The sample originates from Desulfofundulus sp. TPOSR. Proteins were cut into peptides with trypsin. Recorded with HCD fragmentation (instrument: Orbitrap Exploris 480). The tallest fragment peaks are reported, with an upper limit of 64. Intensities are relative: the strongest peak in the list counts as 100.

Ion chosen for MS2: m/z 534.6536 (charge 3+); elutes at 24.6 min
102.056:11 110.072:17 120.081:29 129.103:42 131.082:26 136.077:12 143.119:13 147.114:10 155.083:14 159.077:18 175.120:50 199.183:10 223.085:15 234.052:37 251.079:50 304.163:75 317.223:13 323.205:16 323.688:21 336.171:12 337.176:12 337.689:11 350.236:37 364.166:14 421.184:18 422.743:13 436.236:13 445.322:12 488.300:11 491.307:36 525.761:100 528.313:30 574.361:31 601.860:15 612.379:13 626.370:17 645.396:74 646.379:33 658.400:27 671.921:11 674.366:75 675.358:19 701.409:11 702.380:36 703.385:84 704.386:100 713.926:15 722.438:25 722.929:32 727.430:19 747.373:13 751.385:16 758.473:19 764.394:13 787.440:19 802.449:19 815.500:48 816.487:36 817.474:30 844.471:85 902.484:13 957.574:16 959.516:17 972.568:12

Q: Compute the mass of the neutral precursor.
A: 1600.939 Da, where the mass equals 3 times (m/z − 1.00728).

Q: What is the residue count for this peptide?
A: The peptide has 15 residues.

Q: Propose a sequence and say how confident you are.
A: {"SAVRPYLGLAEKLGK": 0.99}

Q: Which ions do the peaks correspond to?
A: 147.114 [y1] | 317.223 [y3] | 445.322 [y4] | 574.361 [y5] | 645.396 [y6] | 323.205 [y6^2] | 758.473 [y7] | 815.500 [y8] | 722.438 [y13^2] | 159.077 [b2] | 674.366 [b6] | 337.689 [b6^2] | 787.440 [b7] | 844.471 [b8] | 422.743 [b8^2] | 957.574 [b9] | 129.103 [y1-18] | 713.926 [y13-17^2] | 131.082 [a2] | 102.056 [immonium E] | 136.077 [immonium Y]